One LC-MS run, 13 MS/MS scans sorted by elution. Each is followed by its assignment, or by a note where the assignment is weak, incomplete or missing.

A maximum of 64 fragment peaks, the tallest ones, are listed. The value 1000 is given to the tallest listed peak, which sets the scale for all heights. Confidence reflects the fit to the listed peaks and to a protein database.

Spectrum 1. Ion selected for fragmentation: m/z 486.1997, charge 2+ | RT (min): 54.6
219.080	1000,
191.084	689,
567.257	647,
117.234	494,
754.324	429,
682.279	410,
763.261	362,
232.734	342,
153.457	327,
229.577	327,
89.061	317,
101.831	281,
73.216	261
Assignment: M[+15.9949]AADMSSSR
Confidence in the match: 0.90
Peaks accounted for: a2 (191.08) | b2 (219.08) | y5 (567.26) | y6 (682.28)

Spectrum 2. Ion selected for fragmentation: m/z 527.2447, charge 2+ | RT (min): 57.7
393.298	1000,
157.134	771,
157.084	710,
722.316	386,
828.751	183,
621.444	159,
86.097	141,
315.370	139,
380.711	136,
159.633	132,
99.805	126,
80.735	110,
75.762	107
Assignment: ALM[+15.9949]GTNM[+15.9949]QR
Confidence in the match: 0.60
Peaks accounted for: immonium L/I (86.10) | a2 (157.13) | y6 (722.32)

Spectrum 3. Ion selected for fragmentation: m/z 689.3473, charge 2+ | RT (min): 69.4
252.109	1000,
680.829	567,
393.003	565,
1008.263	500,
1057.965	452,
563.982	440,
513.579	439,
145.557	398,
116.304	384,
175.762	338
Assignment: NHADSLVHQTQK
Confidence in the match: 0.60
Peaks accounted for: b2 (252.11) | parent-NH3²⁺ (680.83)

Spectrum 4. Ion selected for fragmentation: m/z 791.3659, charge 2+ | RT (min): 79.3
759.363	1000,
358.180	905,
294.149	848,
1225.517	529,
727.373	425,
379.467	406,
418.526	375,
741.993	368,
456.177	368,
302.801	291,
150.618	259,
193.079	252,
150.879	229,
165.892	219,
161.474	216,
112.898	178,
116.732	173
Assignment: M[+15.9949]PIQTNQTQTEM[+15.9949]K
Confidence in the match: 0.60
Peaks accounted for: y2 (294.15) | b3 (358.18) | parent-CH4SO²⁺ (759.36)

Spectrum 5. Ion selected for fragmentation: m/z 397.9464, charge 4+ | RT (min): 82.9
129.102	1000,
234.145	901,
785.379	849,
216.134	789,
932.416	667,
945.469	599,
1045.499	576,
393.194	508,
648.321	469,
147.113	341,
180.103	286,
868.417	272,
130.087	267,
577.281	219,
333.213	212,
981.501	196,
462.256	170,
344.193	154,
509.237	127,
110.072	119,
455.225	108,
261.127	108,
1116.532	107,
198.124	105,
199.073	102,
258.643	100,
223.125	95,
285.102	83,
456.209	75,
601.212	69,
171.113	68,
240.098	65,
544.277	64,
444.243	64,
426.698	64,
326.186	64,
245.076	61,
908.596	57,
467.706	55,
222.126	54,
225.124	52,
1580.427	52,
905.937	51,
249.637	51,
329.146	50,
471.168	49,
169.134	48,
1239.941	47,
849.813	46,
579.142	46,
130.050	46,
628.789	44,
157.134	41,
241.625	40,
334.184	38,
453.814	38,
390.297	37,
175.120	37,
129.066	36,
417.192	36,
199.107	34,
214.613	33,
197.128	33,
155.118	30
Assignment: SKQEALM[+15.9949]HADEVSK
Confidence in the match: 0.99
Peaks accounted for: immonium H (110.07) | y1-H2O (129.10) | y1-NH3 (130.09) | y1 (147.11) | b2-H2O (198.12) | b2-NH3 (199.11) | b2 (216.13) | y2 (234.15) | int. DE (245.08) | int. LM[+15.9949] (261.13) | int. M[+15.9949]H (285.10) | b3-H2O (326.19) | int. QEA (329.15) | y3 (333.21) | b3 (344.19) | y7²⁺ (393.19) | y4-H2O (444.24) | b4-H2O (455.23) | b4-NH3 (456.21) | y4 (462.26) | int. M[+15.9949]HAD (471.17) | b5 (544.28) | y5 (577.28) | b11²⁺ (628.79) | y6 (648.32) | y7 (785.38) | y8-CH4SO (868.42) | y8 (932.42) | y9-CH4SO (981.50) | y9 (1045.50) | y10 (1116.53)

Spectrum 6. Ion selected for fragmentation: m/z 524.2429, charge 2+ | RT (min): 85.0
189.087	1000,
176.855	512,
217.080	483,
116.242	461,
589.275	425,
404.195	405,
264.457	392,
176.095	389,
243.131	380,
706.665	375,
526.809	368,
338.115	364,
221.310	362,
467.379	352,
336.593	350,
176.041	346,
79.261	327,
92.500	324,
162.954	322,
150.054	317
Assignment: SELENAPC[+57.0215]K
Confidence in the match: 0.90
Peaks accounted for: a2 (189.09) | b2 (217.08) | y3 (404.20) | y5 (589.28)

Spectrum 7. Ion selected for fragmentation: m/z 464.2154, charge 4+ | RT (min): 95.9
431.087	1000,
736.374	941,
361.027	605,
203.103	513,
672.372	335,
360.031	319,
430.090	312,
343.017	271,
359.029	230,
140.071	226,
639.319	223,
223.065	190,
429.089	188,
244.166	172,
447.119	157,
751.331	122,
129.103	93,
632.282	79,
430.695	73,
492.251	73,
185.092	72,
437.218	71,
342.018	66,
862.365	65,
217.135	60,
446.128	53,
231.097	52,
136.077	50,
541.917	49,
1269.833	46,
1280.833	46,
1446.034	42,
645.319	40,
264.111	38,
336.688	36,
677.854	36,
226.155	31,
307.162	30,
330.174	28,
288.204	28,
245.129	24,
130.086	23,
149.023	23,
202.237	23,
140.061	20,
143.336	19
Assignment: TENGYHAAHHPFTM[+15.9949]PK
Confidence in the match: 0.90
Peaks accounted for: y1-H2O (129.10) | y1-NH3 (130.09) | immonium Y (136.08) | a2 (203.10) | y2-H2O (226.16) | b2 (231.10) | y2 (244.17) | y7²⁺ (437.22) | y4 (492.25) | y14³⁺ (541.92) | y5 (639.32) | y11²⁺ (645.32) | y6-CH4SO (672.37) | y6 (736.37)

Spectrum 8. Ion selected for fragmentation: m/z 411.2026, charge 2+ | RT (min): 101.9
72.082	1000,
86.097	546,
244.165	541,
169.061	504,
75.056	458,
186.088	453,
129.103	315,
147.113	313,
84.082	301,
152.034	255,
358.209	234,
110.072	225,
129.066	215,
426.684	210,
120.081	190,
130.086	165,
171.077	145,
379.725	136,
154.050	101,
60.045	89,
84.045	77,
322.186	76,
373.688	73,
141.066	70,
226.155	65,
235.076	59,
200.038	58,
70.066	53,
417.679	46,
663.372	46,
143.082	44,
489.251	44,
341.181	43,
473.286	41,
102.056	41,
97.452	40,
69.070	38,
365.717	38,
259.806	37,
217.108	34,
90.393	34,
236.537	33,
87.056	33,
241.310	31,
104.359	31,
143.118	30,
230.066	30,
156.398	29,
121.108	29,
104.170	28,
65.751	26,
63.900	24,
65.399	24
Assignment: GQFMNPK
Confidence in the match: 0.99
Peaks accounted for: immonium P (70.07) | immonium Q-NH3 (84.05) | immonium K-NH3 (84.08) | immonium N (87.06) | immonium F (120.08) | y1-H2O (129.10) | y1-NH3 (130.09) | y1 (147.11) | b2-NH3 (169.06) | b2 (186.09) | y2-H2O (226.16) | y2 (244.17) | y3-NH3 (341.18) | y3 (358.21) | y4 (489.25)

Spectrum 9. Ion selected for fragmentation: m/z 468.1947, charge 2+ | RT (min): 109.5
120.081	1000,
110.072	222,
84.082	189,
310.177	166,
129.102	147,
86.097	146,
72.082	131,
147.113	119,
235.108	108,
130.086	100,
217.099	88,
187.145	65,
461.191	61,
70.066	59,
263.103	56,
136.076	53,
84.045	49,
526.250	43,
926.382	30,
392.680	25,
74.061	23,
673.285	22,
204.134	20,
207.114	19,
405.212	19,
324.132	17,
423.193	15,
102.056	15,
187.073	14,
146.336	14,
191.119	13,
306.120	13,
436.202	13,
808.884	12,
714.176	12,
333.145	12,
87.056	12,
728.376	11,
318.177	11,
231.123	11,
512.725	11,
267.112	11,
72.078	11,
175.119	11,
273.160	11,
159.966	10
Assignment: FDM[+15.9949]SEYK
Confidence in the match: 0.98
Peaks accounted for: immonium E-H2O (84.05) | immonium K-NH3 (84.08) | immonium E (102.06) | immonium F (120.08) | y1-H2O (129.10) | y1-NH3 (130.09) | immonium Y (136.08) | y1 (147.11) | a2 (235.11) | b2 (263.10) | y2 (310.18) | y4 (526.25) | y5 (673.29)
Likely co-fragmented peptide: HEGHFGFNASNGK [z=3] - y2 (204.13) | y3 (318.18) | b3 (324.13) | y4 (405.21) | b4 (461.19)

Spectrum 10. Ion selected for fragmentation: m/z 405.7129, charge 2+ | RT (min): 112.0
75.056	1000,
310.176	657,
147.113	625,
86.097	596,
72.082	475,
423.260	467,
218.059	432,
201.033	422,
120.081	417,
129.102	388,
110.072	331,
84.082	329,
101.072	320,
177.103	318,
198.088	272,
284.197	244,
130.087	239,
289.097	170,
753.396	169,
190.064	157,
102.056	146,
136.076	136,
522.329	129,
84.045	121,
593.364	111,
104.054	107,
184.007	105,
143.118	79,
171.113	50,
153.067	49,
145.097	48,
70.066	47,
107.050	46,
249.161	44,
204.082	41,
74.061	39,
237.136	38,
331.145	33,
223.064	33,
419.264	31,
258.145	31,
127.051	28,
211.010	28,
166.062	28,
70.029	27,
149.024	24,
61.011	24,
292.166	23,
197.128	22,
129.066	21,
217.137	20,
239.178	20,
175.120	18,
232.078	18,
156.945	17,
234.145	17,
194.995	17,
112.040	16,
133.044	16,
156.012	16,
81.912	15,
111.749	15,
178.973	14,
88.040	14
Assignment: GC[+57.0215]AVLYK
Confidence in the match: 0.99
Peaks accounted for: immonium V (72.08) | immonium K-NH3 (84.08) | immonium L/I (86.10) | y1-H2O (129.10) | y1-NH3 (130.09) | immonium C(cam) (133.04) | immonium Y (136.08) | int. AV-CO (143.12) | y1 (147.11) | int. AV (171.11) | a2 (190.06) | b2 (218.06) | int. AVL (284.20) | b3 (289.10) | y2-H2O (292.17) | y2 (310.18) | int. C[+57.0215]AV (331.15) | y3 (423.26) | y4 (522.33) | y5 (593.36) | y6 (753.40)

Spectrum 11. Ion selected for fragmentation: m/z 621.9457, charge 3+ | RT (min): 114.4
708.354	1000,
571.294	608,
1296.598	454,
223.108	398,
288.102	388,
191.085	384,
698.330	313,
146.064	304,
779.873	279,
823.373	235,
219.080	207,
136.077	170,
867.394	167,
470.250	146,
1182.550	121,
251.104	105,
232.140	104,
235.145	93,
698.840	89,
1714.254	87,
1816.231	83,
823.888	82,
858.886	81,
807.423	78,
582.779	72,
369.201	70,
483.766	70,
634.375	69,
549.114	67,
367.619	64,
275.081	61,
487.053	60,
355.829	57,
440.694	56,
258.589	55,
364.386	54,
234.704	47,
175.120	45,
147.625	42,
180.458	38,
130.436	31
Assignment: MSSYVNC[+57.0215]NTVHTTHGR
Confidence in the match: 0.99
Peaks accounted for: immonium Y (136.08) | y1 (175.12) | a2 (191.09) | b2 (219.08) | int. SY-CO (223.11) | y2 (232.14) | int. SY (251.10) | int. NC[+57.0215] (275.08) | b3-H2O (288.10) | y3 (369.20) | y4 (470.25) | y5 (571.29) | y10-H2O²⁺ (582.78) | y12²⁺ (698.33) | y6 (708.35) | y13²⁺ (779.87) | y7 (807.42) | y14²⁺ (823.37) | y10 (1182.55) | y11 (1296.60)

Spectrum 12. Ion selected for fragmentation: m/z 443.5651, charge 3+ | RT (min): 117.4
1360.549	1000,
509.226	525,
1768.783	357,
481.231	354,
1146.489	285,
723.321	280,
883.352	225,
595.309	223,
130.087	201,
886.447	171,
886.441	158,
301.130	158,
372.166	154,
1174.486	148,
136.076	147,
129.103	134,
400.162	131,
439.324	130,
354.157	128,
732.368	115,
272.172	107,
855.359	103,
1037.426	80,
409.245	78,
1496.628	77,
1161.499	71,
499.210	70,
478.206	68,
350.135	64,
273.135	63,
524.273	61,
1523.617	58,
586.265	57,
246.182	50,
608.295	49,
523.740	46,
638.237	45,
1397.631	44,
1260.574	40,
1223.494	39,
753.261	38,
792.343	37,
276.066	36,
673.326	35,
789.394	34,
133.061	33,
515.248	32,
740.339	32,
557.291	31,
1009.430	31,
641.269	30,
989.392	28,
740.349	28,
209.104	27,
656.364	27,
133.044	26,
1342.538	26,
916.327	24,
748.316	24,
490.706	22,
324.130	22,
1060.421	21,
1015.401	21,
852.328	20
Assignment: KEELGVSAQDPR
Confidence in the match: 0.90
Peaks accounted for: y2 (272.17) | b5 (557.29) | b6 (656.36) | y6 (673.33)

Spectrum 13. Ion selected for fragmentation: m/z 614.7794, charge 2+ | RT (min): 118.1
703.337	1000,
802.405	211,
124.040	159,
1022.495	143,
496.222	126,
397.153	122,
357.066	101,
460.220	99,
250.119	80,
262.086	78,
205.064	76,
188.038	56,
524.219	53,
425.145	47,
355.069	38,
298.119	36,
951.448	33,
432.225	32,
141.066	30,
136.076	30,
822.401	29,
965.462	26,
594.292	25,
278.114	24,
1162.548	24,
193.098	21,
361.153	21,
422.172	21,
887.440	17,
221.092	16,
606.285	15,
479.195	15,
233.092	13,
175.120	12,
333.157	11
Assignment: NYEEVSGM[+15.9949]GVK
Confidence in the match: 0.90
Peaks accounted for: immonium Y (136.08) | a2 (250.12) | b2 (278.11) | y4-H2O (432.23) | y6 (594.29) | y8 (822.40) | y9 (951.45)
Likely co-fragmented peptide: GM[+15.9949]GYVPSENTR [z=2] - y1 (175.12) | b2 (205.06) | b3 (262.09) | b5 (524.22) | y5 (606.29) | y6 (703.34) | y7 (802.41) | y8 (965.46) | y9 (1022.50)

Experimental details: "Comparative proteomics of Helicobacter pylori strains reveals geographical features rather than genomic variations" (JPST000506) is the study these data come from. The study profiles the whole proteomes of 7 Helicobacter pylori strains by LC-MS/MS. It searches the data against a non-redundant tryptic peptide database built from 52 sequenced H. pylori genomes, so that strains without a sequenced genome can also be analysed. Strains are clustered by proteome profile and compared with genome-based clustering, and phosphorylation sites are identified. Recorded for this sample: organism: Helicobacter pylori. Proteins were subjected to digestion with trypsin.